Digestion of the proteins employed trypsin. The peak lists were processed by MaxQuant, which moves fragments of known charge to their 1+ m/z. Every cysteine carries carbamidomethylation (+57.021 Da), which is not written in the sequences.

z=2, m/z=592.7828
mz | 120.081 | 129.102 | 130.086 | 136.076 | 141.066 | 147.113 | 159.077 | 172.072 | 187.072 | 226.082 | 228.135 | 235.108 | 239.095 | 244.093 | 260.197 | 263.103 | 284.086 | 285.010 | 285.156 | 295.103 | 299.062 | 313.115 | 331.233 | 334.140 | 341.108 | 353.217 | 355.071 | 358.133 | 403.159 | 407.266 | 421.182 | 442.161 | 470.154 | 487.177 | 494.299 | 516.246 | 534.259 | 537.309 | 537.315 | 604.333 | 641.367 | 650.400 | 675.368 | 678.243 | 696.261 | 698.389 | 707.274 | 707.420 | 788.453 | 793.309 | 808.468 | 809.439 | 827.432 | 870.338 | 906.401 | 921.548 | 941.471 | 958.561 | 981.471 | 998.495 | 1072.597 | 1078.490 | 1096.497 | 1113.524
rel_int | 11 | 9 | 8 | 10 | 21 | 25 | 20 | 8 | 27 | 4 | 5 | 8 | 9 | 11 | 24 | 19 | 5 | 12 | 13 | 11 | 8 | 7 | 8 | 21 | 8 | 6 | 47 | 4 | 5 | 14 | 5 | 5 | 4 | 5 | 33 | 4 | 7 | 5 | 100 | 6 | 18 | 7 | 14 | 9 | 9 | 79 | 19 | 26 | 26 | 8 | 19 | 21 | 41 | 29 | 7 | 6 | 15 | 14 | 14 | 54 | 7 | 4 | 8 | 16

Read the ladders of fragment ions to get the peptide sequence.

Precursor m/z 592.7828 at 2+ works out to 1183.551 Da neutral mass.

y series, read from the C-terminus, starting from water plus a proton (19.018):
y1 147.113: +128.095 = K
y2 260.197: +113.084 = L/I
y3 407.266: +147.069 = F
y4 494.299: +87.033 = S
y5 641.367: +147.068 = F
y6 698.389: +57.022 = G
y7 827.432: +129.043 = E
y8 941.471: +114.039 = N
y9 998.495: +57.024 = G
y10 1113.524: +115.029 = D
From the last y ion to the intact peptide (MH+): 71.03 = A

The b series is read from the N-terminus and starts from a proton (1.007):
b ion 187.072: +186.065 = a mass that would fit W, or A + D, or E + G
b ion 244.093: +57.021 = G
b ion 358.133: +114.040 = N
b ion 487.177: +129.044 = E

The matched sequence, ADGNEGFSFLK, has a theoretical mass of 1183.551 Da. The mass differences alone cannot distinguish L from I.

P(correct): 99%
Annotation:
* 147.113 = y1
* 260.197 = y2
* 407.266 = y3
* 494.299 = y4
* 641.367 = y5
* 698.389 = y6
* 827.432 = y7
* 941.471 = y8
* 998.495 = y9
* 1113.524 = y10
* 187.072 = b2
* 244.093 = b3
* 358.133 = b4
* 487.177 = b5
* 129.102 = y1-H2O
* 130.086 = y1-NH3
* 981.471 = y9-NH3
* 1096.497 = y10-NH3
* 226.082 = b3-H2O
* 341.108 = b4-NH3
* 470.154 = b5-NH3
* 159.077 = a2
* 172.072 = internal GN
* 235.108 = internal FS
* 334.140 = internal EGF
* 120.081 = imm F